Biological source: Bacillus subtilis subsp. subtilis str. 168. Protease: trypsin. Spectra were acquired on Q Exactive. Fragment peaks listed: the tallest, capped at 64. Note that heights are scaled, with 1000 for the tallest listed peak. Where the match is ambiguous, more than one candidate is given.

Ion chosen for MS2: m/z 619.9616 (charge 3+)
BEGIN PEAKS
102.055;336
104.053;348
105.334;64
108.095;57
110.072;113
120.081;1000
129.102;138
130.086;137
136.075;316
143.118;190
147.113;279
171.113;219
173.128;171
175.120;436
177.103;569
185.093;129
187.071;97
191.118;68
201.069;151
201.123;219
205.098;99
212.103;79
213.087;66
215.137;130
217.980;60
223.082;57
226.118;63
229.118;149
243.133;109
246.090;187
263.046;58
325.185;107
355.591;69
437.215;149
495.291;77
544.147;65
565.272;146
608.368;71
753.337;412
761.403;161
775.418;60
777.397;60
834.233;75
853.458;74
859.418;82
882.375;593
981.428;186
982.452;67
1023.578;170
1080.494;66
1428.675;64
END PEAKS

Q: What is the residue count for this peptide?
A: Residue count: 16.

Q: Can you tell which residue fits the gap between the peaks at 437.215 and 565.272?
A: A gap of 128.057 fits glutamine (Q), residue mass 128.059.

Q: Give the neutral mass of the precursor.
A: A neutral mass of 1856.863 Da follows from (m/z − 1.00728) × 3.

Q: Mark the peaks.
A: 175.120: y1 +R, 437.215: y3 +FD, 565.272: y4 +Q, 753.337: y6 +GM, 882.375: y7 +E, 981.428: y8 +V, 1080.494: y9 +V, 205.098: b2 +GF, 859.418: b8-H2O, 177.103: a2, 187.071: int EG, 201.123: int EV-CO, 215.137: int EL-CO, 229.118: int EV, 243.133: int EL, 102.055: imm E, 104.053: imm M, 120.081: imm F

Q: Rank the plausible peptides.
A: GFTTELEVVEGMQFDR
Est. probability: 99%

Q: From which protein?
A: Chaperonin GroEL (groEL, P28598), residues 180 to 195 (shared; other genes: 1).